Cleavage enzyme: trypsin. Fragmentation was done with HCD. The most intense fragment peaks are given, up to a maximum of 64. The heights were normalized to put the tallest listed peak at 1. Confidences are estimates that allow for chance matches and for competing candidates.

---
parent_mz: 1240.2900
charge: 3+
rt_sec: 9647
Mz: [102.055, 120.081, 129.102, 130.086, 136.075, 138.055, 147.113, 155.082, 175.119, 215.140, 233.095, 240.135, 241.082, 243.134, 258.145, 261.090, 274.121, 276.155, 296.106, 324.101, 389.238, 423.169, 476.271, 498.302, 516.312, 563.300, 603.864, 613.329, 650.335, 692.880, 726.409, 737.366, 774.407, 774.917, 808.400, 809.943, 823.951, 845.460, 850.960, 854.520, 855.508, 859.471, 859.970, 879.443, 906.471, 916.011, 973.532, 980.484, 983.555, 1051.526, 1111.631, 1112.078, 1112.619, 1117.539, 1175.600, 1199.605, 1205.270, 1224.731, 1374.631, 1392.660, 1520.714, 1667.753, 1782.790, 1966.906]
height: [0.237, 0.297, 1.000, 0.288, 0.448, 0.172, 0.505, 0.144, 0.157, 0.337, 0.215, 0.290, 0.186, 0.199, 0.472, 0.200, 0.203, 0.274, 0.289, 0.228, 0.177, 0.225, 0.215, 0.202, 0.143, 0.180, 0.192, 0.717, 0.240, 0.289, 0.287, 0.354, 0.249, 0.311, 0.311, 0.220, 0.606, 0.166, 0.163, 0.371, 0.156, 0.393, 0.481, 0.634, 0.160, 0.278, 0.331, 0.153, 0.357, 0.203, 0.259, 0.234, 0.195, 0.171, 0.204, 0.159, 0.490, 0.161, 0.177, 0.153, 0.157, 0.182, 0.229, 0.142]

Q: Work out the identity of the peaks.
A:
102.055: a1
120.081: F immonium
129.102: y1-H2O
130.086: y1-NH3
136.075: Y immonium
147.113: y1
215.140: a2
233.095: internal EM-CO
243.134: b2
258.145: y2-H2O
261.090: internal EM
274.121: internal LC(cam)
276.155: y2
296.106: internal C(cam)Y-CO
324.101: internal C(cam)Y
389.238: y3
423.169: internal C(cam)YV
476.271: y4
498.302: b4
563.300: y5
603.864: b10-H2O²⁺
613.329: b5
650.335: y6
692.880: b11²⁺
726.409: b6
737.366: y7
774.407: b12²⁺
808.400: y8
823.951: b13²⁺
850.960: b14-NH3²⁺
854.520: b7
859.471: b14²⁺
859.970: b14²⁺ M+1
916.011: b15²⁺
973.532: b16²⁺
983.555: b8
1111.631: b9
1175.600: b19²⁺
1224.731: b10

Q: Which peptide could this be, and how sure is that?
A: EIVRDIKEKLC(cam)YVALDFEQEMAMVASSSSLEK
Est. probability: 98%

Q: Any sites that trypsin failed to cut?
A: The sequence shows 3: after R4, K7 and K9.

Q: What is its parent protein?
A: POTE ankyrin domain family member J (POTEJ, P0CG39), residues 870 to 901.

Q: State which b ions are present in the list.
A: b2, b4, b5, b6, b7, b8, b9, b10, b11, b12, b13, b14, b15, b16 and b19.